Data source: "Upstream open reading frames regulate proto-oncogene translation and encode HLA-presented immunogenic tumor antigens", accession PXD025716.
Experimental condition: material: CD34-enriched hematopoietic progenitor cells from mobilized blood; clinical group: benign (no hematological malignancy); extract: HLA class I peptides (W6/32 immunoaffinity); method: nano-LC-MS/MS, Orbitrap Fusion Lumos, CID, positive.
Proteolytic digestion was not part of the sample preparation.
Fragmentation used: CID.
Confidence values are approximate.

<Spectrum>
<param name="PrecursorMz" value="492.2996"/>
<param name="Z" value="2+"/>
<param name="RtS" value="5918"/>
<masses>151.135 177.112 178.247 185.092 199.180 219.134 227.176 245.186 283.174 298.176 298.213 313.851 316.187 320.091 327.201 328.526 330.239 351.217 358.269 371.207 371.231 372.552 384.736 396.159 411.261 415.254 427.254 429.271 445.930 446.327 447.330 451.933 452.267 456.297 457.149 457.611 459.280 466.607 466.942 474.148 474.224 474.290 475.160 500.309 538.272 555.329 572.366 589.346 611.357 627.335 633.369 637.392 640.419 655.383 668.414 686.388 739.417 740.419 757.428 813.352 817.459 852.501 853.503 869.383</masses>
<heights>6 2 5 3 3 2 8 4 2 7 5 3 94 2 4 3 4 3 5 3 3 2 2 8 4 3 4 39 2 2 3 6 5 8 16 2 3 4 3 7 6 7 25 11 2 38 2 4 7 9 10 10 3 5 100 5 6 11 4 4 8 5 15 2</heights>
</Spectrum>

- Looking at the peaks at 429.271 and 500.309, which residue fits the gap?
  They sit 71.038 apart, and that matches alanine (A) (residue mass 71.037).

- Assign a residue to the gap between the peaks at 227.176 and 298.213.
  The difference is 71.037, which corresponds to alanine (A), residue mass 71.037.

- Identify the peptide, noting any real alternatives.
  LLAWALPSL
Probability correct: 0.99
Competing matches: nothing close

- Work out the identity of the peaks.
  185.09 = PS internal, 199.18 = a2, 219.13 = y2, 227.18 = b2, 298.18 = y3-H2O, 298.21 = b3, 316.19 = y3, 371.21 = LAW internal, 411.26 = y4-H2O, 429.27 = y4, 500.31 = y5, 555.33 = b5, 640.42 = a6, 668.41 = b6, 686.39 = y6, 739.42 = y7-H2O, 757.43 = y7, 852.50 = b8

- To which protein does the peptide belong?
  Peptidoglycan recognition protein 1 (PGLYRP1, O75594), residues 7 to 15.

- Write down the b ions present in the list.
  b2, b3, b5, b6 and b8.

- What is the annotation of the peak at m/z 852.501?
  m/z 852.501 is assigned as b8, that is, the first 8 residues (LLAWALPS), charge 1+.

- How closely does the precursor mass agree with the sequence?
  Since the calculated m/z is 492.2999, the error works out to -0.5 ppm.